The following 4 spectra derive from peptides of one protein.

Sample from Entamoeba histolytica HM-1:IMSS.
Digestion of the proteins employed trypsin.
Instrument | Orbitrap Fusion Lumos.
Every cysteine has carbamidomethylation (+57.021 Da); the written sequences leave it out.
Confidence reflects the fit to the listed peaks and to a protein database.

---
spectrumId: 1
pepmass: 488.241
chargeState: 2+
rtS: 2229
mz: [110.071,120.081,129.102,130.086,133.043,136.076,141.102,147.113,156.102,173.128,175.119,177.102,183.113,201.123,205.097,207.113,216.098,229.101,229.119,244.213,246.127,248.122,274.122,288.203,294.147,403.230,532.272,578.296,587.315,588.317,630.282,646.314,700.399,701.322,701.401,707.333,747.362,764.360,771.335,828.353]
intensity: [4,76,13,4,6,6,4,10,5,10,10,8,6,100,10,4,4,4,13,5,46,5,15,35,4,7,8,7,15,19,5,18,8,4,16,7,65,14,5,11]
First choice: DITNEDLR
Confidence in the match: 99%
Other contenders: none
Ion assignments:
y1 175.119
y2 288.203
y3 403.230
y4 532.272
y5 646.314
y6 747.362
b2 229.119
a2 201.123
int. TN 216.098

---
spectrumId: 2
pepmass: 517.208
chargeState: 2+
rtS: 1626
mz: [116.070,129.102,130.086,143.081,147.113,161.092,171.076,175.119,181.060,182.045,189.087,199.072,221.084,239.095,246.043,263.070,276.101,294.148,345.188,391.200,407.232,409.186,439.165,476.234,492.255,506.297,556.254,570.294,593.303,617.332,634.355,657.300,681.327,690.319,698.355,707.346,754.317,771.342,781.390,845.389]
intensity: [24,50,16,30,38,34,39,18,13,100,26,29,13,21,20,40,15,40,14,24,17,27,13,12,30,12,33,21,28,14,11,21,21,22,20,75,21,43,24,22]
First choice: DM[Oxidation]NTFSM[Oxidation]R
Confidence in the match: 99%
Other contenders: none
Ion assignments:
y1 175.119
y3 409.186
y4 556.254
y5 657.300
y6 771.342
b2 263.070
y3-CH4SO 345.188
y4-CH4SO 492.255
y5-CH4SO 593.303
y6-CH4SO 707.346
y6-NH3 754.317
b2-CH4SO 199.072
Probably co-isolated: STM[Oxidation]QYIM[Oxidation]K, 2+, precursor 517.24. Ions: y1 147.113, b2 189.087, y2 294.148, y3 407.232, y4 570.294, y5 698.355, y6 845.389

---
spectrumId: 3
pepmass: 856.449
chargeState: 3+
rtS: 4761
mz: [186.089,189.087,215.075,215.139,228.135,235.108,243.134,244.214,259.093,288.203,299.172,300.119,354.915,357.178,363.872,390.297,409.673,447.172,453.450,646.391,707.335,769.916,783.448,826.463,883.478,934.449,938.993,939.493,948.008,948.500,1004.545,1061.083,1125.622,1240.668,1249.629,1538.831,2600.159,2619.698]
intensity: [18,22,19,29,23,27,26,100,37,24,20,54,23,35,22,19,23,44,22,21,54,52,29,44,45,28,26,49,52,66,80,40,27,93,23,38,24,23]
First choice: TSEELLENINAISEGALHETLRK
Confidence in the match: 99%
Other contenders: none
Ion assignments:
y5 646.391
y6 783.448
y11 1240.668
y14 1538.831
y14++ 769.916
y15++ 826.463
y16++ 883.478
y17++ 948.008
y18++ 1004.545
y19++ 1061.083
y20++ 1125.622
b2 189.087
b4 447.172
y17-H2O++ 938.993
y17-NH3++ 939.493
b3-H2O 300.119
int. NA 186.089
int. TL 215.139
int. NI 228.135
int. EL 243.134
int. EE 259.093
int. INA 299.172
int. LEN 357.178

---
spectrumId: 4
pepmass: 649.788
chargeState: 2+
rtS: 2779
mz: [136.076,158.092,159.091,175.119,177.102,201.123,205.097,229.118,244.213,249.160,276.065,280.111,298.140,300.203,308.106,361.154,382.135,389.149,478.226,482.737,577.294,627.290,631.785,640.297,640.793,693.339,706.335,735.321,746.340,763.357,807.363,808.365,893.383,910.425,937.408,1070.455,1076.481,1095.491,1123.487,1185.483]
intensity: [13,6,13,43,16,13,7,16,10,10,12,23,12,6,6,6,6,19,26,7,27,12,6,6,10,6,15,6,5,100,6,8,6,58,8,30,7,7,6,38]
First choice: IDCFGEVSTDR
Confidence in the match: 99%
Other contenders: none
Ion assignments:
y1 175.119
y4 478.226
y5 577.294
y6 706.335
y7 763.357
y8 910.425
y9 1070.455
y10 1185.483
b2 229.118
b3 389.149
y1-NH3 158.092
a2 201.123
a3 361.154
int. FG-CO 177.102
int. FG 205.097
int. DC 276.065
int. CF-CO 280.111
int. CF 308.106

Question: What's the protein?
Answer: Nucleolar protein 56 (EHI_122740, C4M5N2).

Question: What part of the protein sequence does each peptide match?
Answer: TSEELLENINAISEGALHETLRK (54-76), DITNEDLR (129-136), DMNTFSMR (175-182), IDCFGEVSTDR (376-386).

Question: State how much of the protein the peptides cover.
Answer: Sequence coverage: 50/453 residues, 11%.